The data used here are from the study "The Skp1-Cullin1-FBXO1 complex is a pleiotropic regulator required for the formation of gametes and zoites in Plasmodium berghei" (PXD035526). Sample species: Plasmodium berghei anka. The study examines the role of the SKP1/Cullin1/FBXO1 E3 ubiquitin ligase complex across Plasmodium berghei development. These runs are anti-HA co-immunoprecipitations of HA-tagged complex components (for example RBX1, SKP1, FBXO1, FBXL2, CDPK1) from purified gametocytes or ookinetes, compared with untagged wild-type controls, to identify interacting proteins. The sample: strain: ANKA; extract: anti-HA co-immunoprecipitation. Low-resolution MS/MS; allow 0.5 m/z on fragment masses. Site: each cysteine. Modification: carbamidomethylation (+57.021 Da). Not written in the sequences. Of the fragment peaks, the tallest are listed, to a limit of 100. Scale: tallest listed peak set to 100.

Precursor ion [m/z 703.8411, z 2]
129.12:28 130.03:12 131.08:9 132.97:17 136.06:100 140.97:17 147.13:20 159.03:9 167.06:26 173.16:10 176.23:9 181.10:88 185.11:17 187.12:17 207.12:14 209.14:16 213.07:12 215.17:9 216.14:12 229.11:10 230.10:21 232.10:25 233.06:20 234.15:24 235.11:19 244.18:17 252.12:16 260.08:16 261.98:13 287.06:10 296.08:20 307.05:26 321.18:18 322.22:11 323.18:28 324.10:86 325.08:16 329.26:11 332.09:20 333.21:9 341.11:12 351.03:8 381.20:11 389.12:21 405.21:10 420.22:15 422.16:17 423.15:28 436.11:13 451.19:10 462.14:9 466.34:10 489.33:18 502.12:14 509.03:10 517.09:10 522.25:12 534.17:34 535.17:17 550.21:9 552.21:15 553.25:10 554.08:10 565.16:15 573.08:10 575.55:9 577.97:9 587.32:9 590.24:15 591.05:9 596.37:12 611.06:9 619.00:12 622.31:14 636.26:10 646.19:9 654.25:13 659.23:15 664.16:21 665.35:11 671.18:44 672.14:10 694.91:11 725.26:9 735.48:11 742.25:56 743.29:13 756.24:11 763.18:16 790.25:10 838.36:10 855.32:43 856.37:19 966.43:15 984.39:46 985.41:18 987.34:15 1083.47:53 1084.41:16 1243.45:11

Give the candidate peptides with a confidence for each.
YCVEIAHNVSSK (confidence 99%)

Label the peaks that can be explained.
147.13 [y1+], 234.15 [y2+], 296.08 [a2+], 321.18 [y3+], 324.10 [b2+], 420.22 [y4+], 423.15 [b3+], 534.17 [y5+], 535.17 [y5+ isotope], 552.21 [b4+], 671.18 [y6+], 672.14 [y6+ isotope], 694.91 [p-H2O++], 742.25 [y7+], 743.29 [y7+ isotope], 855.32 [y8+], 856.37 [y8+ isotope], 984.39 [y9+], 985.41 [y9+ isotope], 987.34 [b8+], 1083.47 [y10+], 1084.41 [y10+ isotope], 1243.45 [y11+ or b11-NH3+]